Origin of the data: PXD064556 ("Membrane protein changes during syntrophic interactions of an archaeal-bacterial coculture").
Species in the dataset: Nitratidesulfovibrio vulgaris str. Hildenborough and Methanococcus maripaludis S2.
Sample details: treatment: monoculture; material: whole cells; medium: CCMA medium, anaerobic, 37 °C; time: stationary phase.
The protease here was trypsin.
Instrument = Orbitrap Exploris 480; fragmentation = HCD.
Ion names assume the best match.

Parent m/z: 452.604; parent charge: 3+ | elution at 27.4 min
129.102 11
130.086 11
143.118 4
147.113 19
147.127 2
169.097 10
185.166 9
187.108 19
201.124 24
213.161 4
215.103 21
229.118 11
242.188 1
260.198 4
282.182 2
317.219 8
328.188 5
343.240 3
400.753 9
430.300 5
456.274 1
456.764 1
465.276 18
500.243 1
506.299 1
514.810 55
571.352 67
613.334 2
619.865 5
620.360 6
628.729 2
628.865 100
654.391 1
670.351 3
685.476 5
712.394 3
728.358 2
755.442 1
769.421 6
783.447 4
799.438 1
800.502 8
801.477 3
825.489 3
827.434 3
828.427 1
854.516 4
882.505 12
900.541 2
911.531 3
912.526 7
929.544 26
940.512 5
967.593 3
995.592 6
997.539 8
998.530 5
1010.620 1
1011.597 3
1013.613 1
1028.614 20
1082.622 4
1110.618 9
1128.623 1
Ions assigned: 129.10 (y1-H2O) | 130.09 (y1-NH3) | 147.11 (y1) | 185.17 (IV-CO internal) | 187.11 (a2) | 201.12 (DI-CO internal) | 213.16 (IV internal) | 215.10 (b2) | 229.12 (DI internal) | 242.19 (y2-H2O) | 260.20 (y2) | 317.22 (y3) | 328.19 (b3) | 343.24 (y6++) | 400.75 (y7++) | 430.30 (y4) | 456.27 (y8-H2O++) | 456.76 (y8-NH3++) | 465.28 (y8++) | 506.30 (y9-NH3++) | 514.81 (y9++) | 571.35 (y10++) | 619.87 (y11-H2O++) | 628.87 (y11++) | 685.48 (y6) | 800.50 (y7) | 827.43 (b7) | 911.53 (y8-H2O) | 929.54 (y8) | 1028.61 (y9)
Proposed peptide: VDIVEDRVLGLK
Certainty: 99%
PTMs: none; Matched intensity: 79%; Backbone bonds with an ion: 11 of 11; Protein: Argininosuccinate synthase (argG, P61527); Taxon: Methanococcus maripaludis; Measured neutral mass: 1354.790 Da